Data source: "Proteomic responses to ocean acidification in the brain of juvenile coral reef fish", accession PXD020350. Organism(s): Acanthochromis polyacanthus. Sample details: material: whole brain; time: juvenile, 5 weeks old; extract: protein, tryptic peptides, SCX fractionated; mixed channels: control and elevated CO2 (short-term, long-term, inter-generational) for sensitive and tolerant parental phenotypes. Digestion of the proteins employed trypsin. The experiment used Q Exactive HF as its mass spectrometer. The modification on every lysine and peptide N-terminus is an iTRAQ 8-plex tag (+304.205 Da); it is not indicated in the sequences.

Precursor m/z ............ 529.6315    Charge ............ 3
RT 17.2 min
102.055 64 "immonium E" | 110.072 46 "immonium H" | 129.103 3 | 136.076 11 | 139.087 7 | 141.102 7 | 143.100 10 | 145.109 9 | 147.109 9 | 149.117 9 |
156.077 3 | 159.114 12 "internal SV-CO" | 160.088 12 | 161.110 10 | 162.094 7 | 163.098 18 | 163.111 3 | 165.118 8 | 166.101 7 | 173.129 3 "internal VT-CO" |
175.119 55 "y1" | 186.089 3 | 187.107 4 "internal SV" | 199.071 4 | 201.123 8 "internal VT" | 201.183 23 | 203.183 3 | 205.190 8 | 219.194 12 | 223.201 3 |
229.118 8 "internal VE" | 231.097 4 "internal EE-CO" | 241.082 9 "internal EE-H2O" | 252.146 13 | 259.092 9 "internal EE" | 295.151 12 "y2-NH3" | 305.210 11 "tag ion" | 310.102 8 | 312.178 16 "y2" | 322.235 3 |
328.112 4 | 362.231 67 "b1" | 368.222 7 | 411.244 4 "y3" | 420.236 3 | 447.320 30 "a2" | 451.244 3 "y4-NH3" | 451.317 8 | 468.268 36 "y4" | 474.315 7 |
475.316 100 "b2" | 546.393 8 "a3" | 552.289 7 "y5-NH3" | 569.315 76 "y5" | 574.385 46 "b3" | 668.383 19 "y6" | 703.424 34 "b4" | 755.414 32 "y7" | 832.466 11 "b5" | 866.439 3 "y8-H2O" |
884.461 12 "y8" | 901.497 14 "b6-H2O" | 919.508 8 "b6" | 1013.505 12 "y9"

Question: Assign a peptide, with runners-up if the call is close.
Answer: GIVEESVTGVHR
P(correct): 99%

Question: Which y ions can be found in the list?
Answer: y1, y2, y3, y4, y5, y6, y7, y8 and y9.

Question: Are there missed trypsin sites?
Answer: No missed cleavages.